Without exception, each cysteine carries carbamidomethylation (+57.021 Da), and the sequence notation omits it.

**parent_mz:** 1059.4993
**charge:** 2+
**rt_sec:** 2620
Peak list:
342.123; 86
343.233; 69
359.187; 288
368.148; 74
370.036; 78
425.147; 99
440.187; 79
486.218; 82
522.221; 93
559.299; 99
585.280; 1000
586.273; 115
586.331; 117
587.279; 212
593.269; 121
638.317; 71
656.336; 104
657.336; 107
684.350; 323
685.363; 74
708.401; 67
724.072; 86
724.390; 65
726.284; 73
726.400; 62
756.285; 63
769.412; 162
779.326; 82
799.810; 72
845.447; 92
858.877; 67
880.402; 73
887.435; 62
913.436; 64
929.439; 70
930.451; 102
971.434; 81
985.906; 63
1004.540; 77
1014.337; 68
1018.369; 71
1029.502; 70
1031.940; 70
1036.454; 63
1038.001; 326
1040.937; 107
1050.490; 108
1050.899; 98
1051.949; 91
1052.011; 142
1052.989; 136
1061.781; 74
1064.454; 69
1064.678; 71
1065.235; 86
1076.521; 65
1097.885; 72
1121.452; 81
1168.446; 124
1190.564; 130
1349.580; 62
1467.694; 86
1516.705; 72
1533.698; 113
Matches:
#1 EQGAK(+43.01)VLCGGDIYVPEDPK | 35%
Observed mass: 2116.984 Da
Fragment annotation: 359.19 y3 | 585.28 y5 | 684.35 y6 | 1349.58 y12 | 656.34 b6 | 769.41 b7 | 929.44 b8 | 1533.70 b14 | 880.40 b16++ | 586.27 y11-H2O++ | 368.15 b4-H2O | 638.32 b6-H2O | 1516.71 b14-NH3 | 1050.49 precursor-H2O++ | 342.12 int(PED)

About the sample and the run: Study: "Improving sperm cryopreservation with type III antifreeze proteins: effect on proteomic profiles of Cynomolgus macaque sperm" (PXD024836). Experimental condition: organism: Macaca fascicularis; material: sperm. The peptides come from proteins digested with trypsin. Mass spectrometer used: timsTOF Pro.